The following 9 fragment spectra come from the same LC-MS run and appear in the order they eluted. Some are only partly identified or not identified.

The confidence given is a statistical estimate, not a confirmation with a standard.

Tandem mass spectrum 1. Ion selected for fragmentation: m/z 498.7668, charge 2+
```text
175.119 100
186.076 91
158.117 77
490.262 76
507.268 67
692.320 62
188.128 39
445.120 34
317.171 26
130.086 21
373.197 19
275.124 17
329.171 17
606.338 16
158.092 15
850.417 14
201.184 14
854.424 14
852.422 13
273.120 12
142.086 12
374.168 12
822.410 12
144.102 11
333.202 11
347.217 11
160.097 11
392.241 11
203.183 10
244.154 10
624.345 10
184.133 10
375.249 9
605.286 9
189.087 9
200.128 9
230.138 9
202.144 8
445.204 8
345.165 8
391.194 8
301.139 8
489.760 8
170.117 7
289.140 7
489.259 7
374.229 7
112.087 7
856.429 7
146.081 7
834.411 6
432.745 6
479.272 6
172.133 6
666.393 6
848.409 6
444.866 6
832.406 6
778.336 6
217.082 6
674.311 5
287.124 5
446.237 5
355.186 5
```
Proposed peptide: unassigned

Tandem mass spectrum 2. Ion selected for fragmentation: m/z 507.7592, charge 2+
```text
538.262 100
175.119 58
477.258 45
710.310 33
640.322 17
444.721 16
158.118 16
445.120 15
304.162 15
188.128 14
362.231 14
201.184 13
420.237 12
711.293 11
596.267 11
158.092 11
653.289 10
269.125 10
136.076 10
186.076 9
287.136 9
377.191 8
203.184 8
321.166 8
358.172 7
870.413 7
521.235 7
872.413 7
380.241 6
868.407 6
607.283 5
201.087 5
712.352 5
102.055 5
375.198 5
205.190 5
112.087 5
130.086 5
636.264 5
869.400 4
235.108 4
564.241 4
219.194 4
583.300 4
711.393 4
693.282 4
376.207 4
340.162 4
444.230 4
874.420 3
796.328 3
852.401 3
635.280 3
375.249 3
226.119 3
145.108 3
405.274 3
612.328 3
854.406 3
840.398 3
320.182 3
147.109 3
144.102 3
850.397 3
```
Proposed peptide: unidentified

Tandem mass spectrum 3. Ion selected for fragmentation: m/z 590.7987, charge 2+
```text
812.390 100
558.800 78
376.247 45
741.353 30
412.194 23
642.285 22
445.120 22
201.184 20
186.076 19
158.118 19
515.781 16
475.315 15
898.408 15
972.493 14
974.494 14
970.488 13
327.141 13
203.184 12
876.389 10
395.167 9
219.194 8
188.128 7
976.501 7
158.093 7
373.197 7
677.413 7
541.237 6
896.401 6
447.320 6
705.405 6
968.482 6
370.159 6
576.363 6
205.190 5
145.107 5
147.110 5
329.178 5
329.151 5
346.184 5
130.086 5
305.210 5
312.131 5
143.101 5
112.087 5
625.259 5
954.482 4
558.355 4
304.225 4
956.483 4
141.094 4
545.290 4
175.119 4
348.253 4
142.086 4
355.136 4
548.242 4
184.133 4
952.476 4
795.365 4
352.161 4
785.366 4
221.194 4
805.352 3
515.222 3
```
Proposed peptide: not identified

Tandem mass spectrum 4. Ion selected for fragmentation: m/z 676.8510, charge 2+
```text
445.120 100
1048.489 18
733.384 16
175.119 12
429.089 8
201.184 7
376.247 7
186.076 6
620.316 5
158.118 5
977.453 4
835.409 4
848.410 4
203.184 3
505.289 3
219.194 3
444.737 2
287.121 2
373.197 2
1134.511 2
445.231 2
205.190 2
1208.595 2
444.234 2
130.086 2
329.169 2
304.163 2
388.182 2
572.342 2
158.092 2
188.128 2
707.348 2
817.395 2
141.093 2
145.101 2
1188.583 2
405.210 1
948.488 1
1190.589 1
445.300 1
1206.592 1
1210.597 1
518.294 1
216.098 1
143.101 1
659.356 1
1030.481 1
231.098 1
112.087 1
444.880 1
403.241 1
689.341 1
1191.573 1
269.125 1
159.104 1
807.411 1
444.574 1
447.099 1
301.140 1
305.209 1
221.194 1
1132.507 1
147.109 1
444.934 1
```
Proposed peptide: (itraq8)-AEEGGLSTER
Probability correct: 70%
Runners-up: (itraq8)-AEEGGSLTER (prob. 20%)
The order of two neighbouring residues is in doubt.
Ion assignments, taking the likeliest candidate: y1 = 175.119, b1 = 376.247, y9 = 977.453, y8 = 848.410, b2 = 505.289, y2 = 304.163, y3-17 = 388.182, y1-17 = 158.092, y3 = 405.210, b7 = 948.488, imm. R-17 = 112.087, cleaved tag = 305.209

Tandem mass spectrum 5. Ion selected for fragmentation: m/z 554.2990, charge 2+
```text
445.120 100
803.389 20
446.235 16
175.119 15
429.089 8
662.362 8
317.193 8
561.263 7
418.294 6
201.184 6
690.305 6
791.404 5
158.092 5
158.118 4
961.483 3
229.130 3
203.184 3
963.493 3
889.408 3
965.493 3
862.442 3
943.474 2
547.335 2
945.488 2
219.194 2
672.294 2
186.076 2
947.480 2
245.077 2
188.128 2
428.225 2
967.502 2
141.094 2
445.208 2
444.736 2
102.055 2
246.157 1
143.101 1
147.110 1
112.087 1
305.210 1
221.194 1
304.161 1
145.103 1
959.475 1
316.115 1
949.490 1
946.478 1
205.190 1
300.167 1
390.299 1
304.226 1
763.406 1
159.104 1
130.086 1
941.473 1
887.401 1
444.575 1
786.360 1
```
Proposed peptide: (itraq8)-LEDEAAR
Probability correct: 99%
Ion assignments: y4 = 446.235, y1 = 175.119, b3 = 662.362, y3 = 317.193, y5 = 561.263, b1 = 418.294, y6 = 690.305, b4 = 791.404, y1-17 = 158.092, y2-17 = 229.130, b5 = 862.442, b2 = 547.335, y6-18 = 672.294, y4-18 = 428.225, imm. E = 102.055, y2 = 246.157, imm. R-17 = 112.087, cleaved tag = 305.210, internal DEA = 316.115, y3-17 = 300.167, a1 = 390.299, a4 = 763.406

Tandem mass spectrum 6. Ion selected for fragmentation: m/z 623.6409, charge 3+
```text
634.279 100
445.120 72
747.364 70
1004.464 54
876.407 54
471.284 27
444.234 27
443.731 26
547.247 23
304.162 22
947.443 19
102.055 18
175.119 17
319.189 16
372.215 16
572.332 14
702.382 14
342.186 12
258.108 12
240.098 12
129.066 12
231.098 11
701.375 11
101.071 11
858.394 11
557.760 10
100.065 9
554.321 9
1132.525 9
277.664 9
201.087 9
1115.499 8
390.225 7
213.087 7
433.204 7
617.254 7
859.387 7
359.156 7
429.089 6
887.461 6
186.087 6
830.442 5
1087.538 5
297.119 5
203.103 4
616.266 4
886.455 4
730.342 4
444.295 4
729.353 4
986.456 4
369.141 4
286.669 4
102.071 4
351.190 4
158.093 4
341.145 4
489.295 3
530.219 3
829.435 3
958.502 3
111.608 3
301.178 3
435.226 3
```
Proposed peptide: not identified

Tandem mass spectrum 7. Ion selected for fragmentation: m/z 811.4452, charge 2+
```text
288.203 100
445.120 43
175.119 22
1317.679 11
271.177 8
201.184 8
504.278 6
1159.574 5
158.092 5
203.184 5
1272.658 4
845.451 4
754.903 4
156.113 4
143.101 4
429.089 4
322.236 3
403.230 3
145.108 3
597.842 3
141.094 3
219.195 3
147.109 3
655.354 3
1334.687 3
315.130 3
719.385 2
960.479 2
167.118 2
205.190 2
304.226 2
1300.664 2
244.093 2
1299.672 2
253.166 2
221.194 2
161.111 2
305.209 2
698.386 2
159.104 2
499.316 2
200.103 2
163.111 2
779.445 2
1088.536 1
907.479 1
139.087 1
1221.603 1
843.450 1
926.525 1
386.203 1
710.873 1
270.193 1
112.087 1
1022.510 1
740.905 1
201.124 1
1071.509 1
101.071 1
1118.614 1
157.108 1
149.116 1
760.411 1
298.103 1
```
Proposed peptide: (ac)-MSALPGSK(itraq8)LSER
Probability correct: 50%
Runners-up: (itraq8)-SLFGYFLSDLR (prob. 25%)
The fragments do not clearly separate these candidates.
Ion assignments, taking the likeliest candidate: y1 = 175.119, y4 = 504.278, y1-17 = 158.092, cleaved tag = 305.209, imm. R-17 = 112.087, b8 = 1118.614, y1-18 = 157.108

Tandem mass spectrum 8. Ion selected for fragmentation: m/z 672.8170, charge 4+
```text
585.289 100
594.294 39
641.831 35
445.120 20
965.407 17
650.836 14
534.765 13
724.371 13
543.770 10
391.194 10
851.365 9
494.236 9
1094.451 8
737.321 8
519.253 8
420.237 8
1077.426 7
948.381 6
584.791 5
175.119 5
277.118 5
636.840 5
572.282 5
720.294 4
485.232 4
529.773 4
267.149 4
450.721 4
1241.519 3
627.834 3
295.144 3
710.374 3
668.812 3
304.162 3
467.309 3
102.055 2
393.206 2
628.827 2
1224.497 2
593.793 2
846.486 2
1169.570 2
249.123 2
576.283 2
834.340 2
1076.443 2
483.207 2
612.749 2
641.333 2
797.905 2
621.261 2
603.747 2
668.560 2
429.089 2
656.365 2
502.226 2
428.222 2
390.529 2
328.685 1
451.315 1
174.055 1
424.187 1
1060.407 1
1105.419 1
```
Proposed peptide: unknown

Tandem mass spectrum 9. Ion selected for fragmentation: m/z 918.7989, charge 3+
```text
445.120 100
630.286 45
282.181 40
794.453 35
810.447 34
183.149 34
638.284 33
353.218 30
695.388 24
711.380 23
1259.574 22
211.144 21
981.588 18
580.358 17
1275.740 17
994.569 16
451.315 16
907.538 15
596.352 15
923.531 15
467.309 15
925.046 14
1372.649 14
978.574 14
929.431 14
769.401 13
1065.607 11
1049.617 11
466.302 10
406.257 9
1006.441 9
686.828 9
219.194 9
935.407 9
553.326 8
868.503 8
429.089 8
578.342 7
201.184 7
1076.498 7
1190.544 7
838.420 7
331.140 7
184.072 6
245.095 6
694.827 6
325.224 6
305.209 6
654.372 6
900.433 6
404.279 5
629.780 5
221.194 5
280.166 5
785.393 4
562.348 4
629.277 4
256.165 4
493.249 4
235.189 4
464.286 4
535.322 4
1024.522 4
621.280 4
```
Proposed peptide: no reliable match

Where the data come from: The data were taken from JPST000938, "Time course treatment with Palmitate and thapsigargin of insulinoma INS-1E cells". Sampled organism(s): Rattus rattus. Sample conditions: material: INS-1E insulinoma cells; strain: INS-1E. The proteins underwent trypsin digestion. Instrument: LTQ Orbitrap Velos; fragmentation: HCD.